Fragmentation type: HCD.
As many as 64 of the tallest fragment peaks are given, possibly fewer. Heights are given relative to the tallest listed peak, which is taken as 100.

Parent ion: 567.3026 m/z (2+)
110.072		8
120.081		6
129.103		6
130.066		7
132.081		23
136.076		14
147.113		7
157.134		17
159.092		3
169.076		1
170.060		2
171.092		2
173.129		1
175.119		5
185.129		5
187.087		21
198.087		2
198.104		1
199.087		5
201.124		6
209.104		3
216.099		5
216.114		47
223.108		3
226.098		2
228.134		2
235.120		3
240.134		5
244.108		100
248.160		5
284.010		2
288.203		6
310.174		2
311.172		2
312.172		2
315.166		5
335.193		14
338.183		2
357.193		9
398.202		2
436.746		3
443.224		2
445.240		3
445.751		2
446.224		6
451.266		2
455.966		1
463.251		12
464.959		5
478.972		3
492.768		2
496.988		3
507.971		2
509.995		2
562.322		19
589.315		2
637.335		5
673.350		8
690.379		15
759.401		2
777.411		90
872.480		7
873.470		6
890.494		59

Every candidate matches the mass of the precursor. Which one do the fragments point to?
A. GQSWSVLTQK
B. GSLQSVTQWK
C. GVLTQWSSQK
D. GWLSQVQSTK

Which one? D, GWLSQVQSTK. b and y ions with a match: 1 for A, 2 for B, 1 for C and 11 for D.

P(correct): 99%
Labelled peaks: 244.11 b(2); 777.41 y(7); 890.49 y(8); 216.11 a(2); 562.32 y(5); 690.38 y(6); 335.19 y(3); 463.25 y(4); 357.19 b(3); 673.35 y(6)-NH3; 872.48 y(8)-H2O; 147.11 y(1); 201.12 int(LS); 873.47 y(8)-NH3; 446.22 y(4)-NH3; 129.10 y(1)-H2O; 248.16 y(2); 315.17 int(SQV); 216.10 int(SQ); 159.09 immonium W; 436.75 y(8)-H2O²⁺; 445.24 y(4)-H2O; 759.40 y(7)-H2O; 443.22 int(SQVQ); 445.75 y(8)²⁺; 228.13 int(QV); 226.10 b(2)-H2O; 198.09 int(SQ-H2O); 173.13 int(LS-CO)